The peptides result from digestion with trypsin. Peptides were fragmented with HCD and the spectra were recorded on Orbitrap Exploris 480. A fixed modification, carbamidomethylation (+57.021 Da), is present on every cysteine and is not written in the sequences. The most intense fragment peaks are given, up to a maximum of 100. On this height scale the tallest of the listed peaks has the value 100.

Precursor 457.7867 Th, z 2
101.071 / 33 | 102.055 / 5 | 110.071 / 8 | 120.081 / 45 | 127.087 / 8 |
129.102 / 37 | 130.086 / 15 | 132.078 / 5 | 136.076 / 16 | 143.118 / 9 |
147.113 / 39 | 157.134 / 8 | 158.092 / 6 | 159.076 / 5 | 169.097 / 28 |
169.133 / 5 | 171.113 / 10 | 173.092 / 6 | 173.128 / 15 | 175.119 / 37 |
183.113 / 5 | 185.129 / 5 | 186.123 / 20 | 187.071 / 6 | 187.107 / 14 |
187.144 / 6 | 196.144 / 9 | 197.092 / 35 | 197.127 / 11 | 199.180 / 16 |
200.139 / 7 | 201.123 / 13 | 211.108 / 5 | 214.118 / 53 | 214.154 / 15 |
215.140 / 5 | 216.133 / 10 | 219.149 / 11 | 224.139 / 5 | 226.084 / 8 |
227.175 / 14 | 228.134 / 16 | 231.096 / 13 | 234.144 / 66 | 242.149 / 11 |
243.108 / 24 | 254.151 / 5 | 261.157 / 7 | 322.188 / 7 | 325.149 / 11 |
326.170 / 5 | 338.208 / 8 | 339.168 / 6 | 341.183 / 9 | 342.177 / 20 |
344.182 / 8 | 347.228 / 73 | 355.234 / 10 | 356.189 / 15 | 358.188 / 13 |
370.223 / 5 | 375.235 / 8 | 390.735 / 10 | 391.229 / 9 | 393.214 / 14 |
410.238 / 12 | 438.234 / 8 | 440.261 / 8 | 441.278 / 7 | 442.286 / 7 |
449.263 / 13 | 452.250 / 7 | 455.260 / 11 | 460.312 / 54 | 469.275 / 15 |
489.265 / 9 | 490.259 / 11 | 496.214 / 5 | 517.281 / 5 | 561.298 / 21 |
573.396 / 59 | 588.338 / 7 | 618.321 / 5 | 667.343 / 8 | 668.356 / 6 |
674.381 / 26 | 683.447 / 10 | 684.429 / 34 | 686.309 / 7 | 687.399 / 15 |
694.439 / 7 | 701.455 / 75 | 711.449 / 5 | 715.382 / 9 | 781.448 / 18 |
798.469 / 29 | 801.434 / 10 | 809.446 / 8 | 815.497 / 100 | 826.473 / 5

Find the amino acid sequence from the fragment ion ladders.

The neutral mass is 913.559 Da for the 2+ precursor at m/z 457.7867.

y ladder (C-terminus first), start = water + proton (19.018):
y1 147.113: +128.095 = K
y2 234.144: +87.031 = S
y3 347.228: +113.084 = L/I
y4 460.312: +113.084 = L/I
y5 573.396: +113.084 = L/I
y6 701.455: +128.059 = Q
y7 815.497: +114.042 = N
What is left from the last y ion to MH+: 99.07 = V

b ladder, read from the N-terminal end, beginning with a proton (1.007):
b2 214.118: +213.111 = a gap (could be G + R, or N + V, in either order)
b3 342.177: +128.059 = Q
b4 455.260: +113.083 = L/I

Match = VNQLILSK, mass (calc.) = 913.560 Da. Note that the steps do not separate L from I.

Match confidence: 0.99
Identified fragments: 147.113: y1, 234.144: y2, 347.228: y3, 460.312: y4, 573.396: y5, 701.455: y6, 815.497: y7, 214.118: b2, 342.177: b3, 455.260: b4, 129.102: y1-H2O, 130.086: y1-NH3, 216.133: y2-H2O, 683.447: y6-H2O, 684.429: y6-NH3, 798.469: y7-NH3, 197.092: b2-NH3, 325.149: b3-NH3, 438.234: b4-NH3, 186.123: a2, 173.128: int. LS-CO, 183.113: int. LS-H2O, 199.180: int. LI-CO, 201.123: int. LS, 227.175: int. LI, 243.108: int. NQ, 356.189: int. NQL, 469.275: int. NQLI, 101.071: imm(Q)
Probable second peptide in the scan: QIIADVTR (2+), giving 175.119: y1, 242.149: b2, 355.234: b3, 375.235: y3, 490.259: y4, 561.298: y5, 674.381: y6